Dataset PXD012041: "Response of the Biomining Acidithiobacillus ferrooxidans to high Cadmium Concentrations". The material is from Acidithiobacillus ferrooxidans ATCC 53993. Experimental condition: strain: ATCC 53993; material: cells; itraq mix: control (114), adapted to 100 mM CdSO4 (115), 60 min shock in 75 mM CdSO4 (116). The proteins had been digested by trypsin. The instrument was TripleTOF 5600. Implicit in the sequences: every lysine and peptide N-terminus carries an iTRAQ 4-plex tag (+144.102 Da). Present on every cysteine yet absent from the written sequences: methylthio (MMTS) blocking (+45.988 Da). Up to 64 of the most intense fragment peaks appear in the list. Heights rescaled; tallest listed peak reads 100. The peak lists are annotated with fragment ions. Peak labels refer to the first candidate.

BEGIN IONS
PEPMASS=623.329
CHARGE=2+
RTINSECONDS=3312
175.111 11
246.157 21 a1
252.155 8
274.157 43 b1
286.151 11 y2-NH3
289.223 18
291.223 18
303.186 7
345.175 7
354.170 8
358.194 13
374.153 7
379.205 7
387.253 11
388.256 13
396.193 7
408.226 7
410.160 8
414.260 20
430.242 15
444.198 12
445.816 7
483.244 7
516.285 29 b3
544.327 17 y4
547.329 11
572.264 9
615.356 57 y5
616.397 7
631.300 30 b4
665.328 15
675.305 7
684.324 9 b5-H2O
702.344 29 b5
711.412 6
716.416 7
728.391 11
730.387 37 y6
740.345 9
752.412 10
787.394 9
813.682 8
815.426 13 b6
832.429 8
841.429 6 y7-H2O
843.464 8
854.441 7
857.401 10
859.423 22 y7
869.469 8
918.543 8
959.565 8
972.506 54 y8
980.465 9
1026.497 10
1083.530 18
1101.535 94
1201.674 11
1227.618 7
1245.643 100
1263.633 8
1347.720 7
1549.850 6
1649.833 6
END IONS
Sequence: EIEDALQQR (very strong)
Elemental formula: C49[13C]3H88N15[15N]O19 | Calculated monoisotopic mass: 1244.6483 Da | Share of listed intensity explained: 37% | Backbone bonds with an ion: 6 of 8 | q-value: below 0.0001 | From protein: Porphobilinogen deaminase (hemC, B5ERN6) | Residues the ladder does not order: Q7-R9